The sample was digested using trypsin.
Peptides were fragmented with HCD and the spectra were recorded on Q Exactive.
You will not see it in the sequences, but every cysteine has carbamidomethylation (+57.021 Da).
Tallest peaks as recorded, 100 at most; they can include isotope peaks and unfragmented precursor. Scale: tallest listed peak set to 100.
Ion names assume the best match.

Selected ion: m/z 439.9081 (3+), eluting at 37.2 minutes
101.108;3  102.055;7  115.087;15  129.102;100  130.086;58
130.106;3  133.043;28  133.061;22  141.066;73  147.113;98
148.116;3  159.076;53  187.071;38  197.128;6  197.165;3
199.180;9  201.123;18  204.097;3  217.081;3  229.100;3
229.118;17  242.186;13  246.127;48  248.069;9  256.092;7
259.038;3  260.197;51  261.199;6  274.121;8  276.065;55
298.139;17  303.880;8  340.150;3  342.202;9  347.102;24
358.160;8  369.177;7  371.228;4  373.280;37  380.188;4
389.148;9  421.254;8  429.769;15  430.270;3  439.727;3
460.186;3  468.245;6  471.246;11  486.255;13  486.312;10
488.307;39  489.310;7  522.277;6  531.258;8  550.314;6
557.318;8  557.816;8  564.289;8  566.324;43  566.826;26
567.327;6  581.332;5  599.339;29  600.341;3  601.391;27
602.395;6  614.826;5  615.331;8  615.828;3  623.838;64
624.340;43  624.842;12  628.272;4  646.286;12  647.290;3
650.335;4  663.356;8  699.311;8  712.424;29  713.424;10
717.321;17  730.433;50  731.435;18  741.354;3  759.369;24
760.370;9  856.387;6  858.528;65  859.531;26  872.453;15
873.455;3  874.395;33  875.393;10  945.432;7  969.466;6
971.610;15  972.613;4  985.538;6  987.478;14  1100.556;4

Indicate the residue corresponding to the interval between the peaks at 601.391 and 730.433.
Taking the difference yields 129.042, in agreement with glutamate (E), residue mass 129.043.

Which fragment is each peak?
y1 +K at 147.11; y2 +L at 260.20; y3 +L at 373.28; y4 +D at 488.31; y5 +I at 601.39; y6 +E at 730.43; y7 +K at 858.53; y7++ at 429.77; y8 +I at 971.61; y8++ at 486.31; y9++ +C at 566.32; y10++ +D at 623.84; b2 +AD at 187.07; b3 +C at 347.10; b4 +I at 460.19; b6 +KE at 717.32; b8 +ID at 945.43; y1-H2O at 129.10; y1-NH3 at 130.09; y2-H2O at 242.19; y6-H2O at 712.42; y7-NH3++ at 421.25; y9-H2O++ at 557.32; b6-H2O at 699.31; a2 at 159.08; int. ID-CO at 201.12; int. ID at 229.12; int. CI-CO at 246.13; int. DC-CO at 248.07; int. CI at 274.12; int. DC at 276.07; int. EID-H2O at 340.15; int. IDL at 342.20; int. EID at 358.16; int. IKE at 371.23; int. DCI at 389.15; int. EIDL at 471.25; int. KEID at 486.26; int. CIKE at 531.26; imm K at 101.11; imm E at 102.06; imm C(cam) at 133.04; y1-H2O iso1 at 130.11; y1 iso1 at 148.12; y2 iso1 at 261.20; y7++ iso1 at 430.27; y4 iso1 at 489.31; y9-H2O++ iso1 at 557.82; y9++ iso1 at 566.83; y9++ iso2 at 567.33; y5 iso1 at 602.40; y10++ iso1 at 624.34; y10++ iso2 at 624.84; y6-H2O iso1 at 713.42; y6 iso1 at 731.44; y7 iso1 at 859.53; y8 iso1 at 972.61

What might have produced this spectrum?
ADCIKEIDLLK (0.99)

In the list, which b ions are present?
b2, b3, b4, b6 and b8.